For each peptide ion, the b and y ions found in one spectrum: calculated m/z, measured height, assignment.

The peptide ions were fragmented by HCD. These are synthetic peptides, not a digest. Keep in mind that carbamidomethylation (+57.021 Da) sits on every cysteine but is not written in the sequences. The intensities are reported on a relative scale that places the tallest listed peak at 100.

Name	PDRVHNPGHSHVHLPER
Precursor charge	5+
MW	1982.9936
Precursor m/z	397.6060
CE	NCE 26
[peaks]
175.119;22 <y1>
201.111;26 <y3++>
257.653;5 <y4++>
303.161;10 <b5++>
304.162;9 <y2>
326.182;8 <y5++>
337.502;2 <b9+++>
360.183;27 <b6++>
369.188;2 <b3>
371.197;2 <y9+++>
401.214;100 <y3>
422.555;11 <y11+++>
437.220;13 <b8++>
444.246;3 <y7++>
445.222;3 <b12+++>
460.569;2 <y12+++>
487.762;10 <y8++>
490.908;14 <b13+++>
505.749;3 <b9++>
514.298;13 <y4>
549.265;2 <b10++>
556.291;5 <y9++>
584.802;2 <y10++>
605.315;8 <b5>
617.795;29 <b11++>
633.329;3 <y11++>
651.357;10 <y5>
667.329;29 <b12++>
719.358;10 <b6>
735.859;2 <b13++>

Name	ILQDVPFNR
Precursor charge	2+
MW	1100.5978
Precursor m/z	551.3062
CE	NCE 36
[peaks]
175.119;11 <y1>
227.175;13 <b2>
267.145;17 <y4++>
289.162;3 <y2>
316.679;1 <y5++>
355.234;3 <b3>
436.230;7 <y3>
470.261;4 <b4>
533.283;100 <y4>
632.352;60 <y5>
747.378;41 <y6>
875.437;37 <y7>
988.521;8 <y8>

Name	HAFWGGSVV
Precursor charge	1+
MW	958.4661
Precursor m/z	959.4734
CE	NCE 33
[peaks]
209.103;100 <b2>
356.172;72 <b3>
542.251;22 <b4>
599.273;11 <b5>
656.294;17 <b6>
743.326;21 <b7>
842.394;14 <b8>

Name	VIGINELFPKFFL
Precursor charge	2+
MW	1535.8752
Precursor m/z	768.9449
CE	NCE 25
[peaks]
132.102;2 <y1>
213.160;30 <b2>
270.181;38 <b3>
279.170;18 <y2>
383.265;11 <b4>
426.239;5 <y3>
497.308;4 <b5>
554.334;9 <y4>
626.351;14 <b6>
629.863;10 <b11++>
651.386;100 <y5>
703.398;2 <b12++>
719.411;5 <y12++>
739.435;11 <b7>
798.455;55 <y6>
886.503;16 <b8>
911.539;24 <y7>
1040.582;11 <y8>
1154.625;50 <y9>
1258.719;12 <b11>
1267.708;5 <y10>
1324.730;51 <y11>

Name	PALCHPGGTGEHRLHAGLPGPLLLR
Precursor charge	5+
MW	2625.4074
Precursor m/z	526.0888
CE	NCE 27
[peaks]
169.097;6 <b2>
175.119;4 <y1>
282.181;2 <b3>
288.203;5 <y2>
290.139;2 <b5++>
306.216;38 <y5++>
334.726;1 <y6++>
367.176;1 <b7++>
383.253;100 <y7++>
395.687;1 <b8++>
401.287;16 <y3>
439.795;2 <y8++>
442.212;2 <b4>
446.211;1 <b9++>
495.246;1 <b14+++>
514.371;12 <y4>
517.319;1 <y14+++>
539.243;3 <b11++>
540.932;9 <b15+++>
564.611;6 <b16+++>
579.271;10 <b5>
583.618;80 <b17+++>
611.424;27 <y5>
621.313;52 <b18+++>
653.664;1 <b19+++>
668.445;31 <y6>
672.671;20 <b20+++>
683.389;3 <y20+++>
685.823;1 <b13++>
742.365;1 <b14++>
742.716;1 <b22+++>
765.498;29 <y7>
810.894;2 <b15++>
846.413;1 <b16++>
874.924;8 <b17++>
931.466;2 <b18++>
1077.478;1 <b11>

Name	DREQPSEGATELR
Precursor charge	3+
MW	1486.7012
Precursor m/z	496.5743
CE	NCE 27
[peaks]
175.119;4 <y1>
259.650;6 <y4++>
265.122;7 <b4++>
272.135;2 <b2>
288.203;16 <y2>
295.169;2 <y5++>
313.648;8 <b5++>
323.680;1 <y6++>
357.164;18 <b6++>
388.201;1 <y7++>
401.178;5 <b3>
417.246;13 <y3>
421.686;6 <b7++>
450.196;11 <b8++>
480.243;17 <y9++>
485.715;5 <b9++>
518.293;42 <y4>
529.237;100 <b4>
536.239;2 <b10++>
589.330;17 <y5>
626.289;1 <b5>
646.352;88 <y6>
657.302;1 <b12++>
713.321;16 <b6>
775.394;43 <y7>
842.364;13 <b7>
862.427;11 <y8>
899.385;10 <b8>
959.479;2 <y9>
970.422;3 <b9>

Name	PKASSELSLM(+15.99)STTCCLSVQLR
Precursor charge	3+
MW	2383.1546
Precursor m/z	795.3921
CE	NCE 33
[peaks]
175.119;47 <y1>
226.155;29 <b2>
288.203;17 <y2>
416.262;18 <y3>
515.330;26 <y4>
600.299;14 <b6>
602.362;62 <y5>
713.383;23 <b7>
715.446;46 <y6>
800.415;33 <b8>
875.477;63 <y7>
913.499;25 <b9>
1035.507;100 <y8>
1060.534;22 <b10>
1136.555;79 <y9>
1237.603;17 <y10>
1324.635;47 <y11>

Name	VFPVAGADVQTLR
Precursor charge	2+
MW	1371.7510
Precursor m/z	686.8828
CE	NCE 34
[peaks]
175.119;5 <y1>
247.144;11 <b2>
288.203;2 <y2>
344.197;5 <b3>
389.251;3 <y3>
443.265;1 <b4>
465.754;1 <y9++>
514.302;1 <b5>
515.288;1 <y10++>
517.309;5 <y4>
563.814;26 <y11++>
616.378;20 <y5>
637.349;2 <y12++>
731.405;12 <y6>
802.442;7 <y7>
859.463;44 <y8>
930.500;100 <y9>
1029.569;22 <y10>
1126.621;30 <y11>

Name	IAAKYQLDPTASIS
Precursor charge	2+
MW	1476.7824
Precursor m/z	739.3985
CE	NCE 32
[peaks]
106.050;2 <y1>
185.128;55 <b2>
219.134;33 <y2>
256.166;13 <b3>
306.166;5 <y3>
377.203;3 <y4>
384.261;18 <b4>
394.737;1 <b7++>
452.250;34 <b8++>
500.777;12 <b9++>
547.324;19 <b5>
551.301;18 <b10++>
575.304;20 <y6>
586.819;6 <b11++>
630.335;8 <b12++>
675.382;26 <b6>
690.330;2 <y7>
788.466;31 <b7>
803.415;1 <y8>
903.493;100 <b8>
931.473;1 <y9>
1000.546;1 <b9>
1101.594;8 <b10>
1172.631;8 <b11>
1222.631;1 <y11>
1259.663;14 <b12>
1293.668;2 <y12>
1364.706;1 <y13>